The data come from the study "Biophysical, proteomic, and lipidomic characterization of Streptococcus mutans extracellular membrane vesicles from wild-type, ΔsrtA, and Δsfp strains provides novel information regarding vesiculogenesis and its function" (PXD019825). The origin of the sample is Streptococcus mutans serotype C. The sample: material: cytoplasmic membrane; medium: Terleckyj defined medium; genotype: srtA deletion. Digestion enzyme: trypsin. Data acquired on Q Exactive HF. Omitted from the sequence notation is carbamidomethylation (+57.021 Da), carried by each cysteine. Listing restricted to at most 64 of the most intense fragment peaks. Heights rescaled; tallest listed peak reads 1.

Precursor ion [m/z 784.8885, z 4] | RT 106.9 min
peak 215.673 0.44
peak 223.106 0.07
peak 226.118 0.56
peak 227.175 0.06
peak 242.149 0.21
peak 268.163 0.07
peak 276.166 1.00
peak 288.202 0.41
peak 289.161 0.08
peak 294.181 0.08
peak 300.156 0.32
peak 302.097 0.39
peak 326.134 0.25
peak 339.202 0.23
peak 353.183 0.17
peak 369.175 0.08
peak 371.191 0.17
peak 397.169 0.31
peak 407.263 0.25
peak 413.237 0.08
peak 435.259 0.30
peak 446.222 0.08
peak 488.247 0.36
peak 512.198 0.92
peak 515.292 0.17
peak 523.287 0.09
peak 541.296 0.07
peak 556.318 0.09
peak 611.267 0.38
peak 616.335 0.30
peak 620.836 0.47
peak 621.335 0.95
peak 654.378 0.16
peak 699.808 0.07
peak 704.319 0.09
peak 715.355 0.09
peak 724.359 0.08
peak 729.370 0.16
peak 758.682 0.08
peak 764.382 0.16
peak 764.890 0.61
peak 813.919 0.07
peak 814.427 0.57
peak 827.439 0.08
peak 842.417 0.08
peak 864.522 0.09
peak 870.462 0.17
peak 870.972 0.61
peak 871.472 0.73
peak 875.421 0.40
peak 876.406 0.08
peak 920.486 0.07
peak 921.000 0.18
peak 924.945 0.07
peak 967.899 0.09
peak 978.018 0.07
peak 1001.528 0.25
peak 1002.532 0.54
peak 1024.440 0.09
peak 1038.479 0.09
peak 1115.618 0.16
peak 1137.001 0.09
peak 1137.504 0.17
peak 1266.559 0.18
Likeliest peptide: GIELQLPLPQISYDTAMNNYGSDKPDTR
Confidence: high, 90%
Mods: none; Molecular formula: C136H214N36O47S; Calculated monoisotopic mass: 3135.5183 Da; Explained intensity: 27%; From protein: Aspartate--tRNA ligase 2 (aspS2, Q8DRV9)
Peak annotations:
mz,ion
276.166,y2+
300.156,b3+
339.202,internal-QLP
353.183,internal-ELQ-H2O
371.191,internal-ELQ
413.237,b4+
488.247,y4+
523.287,b5-H2O+
541.296,b5+
616.335,y5+
654.378,b6+
704.319,internal-PQISYD
864.522,b8+
875.421,y8+
967.899,y17++
1024.440,y18++
1038.479,y9+
1137.001,y20++
1137.504,y20++ 13C
1266.559,y11+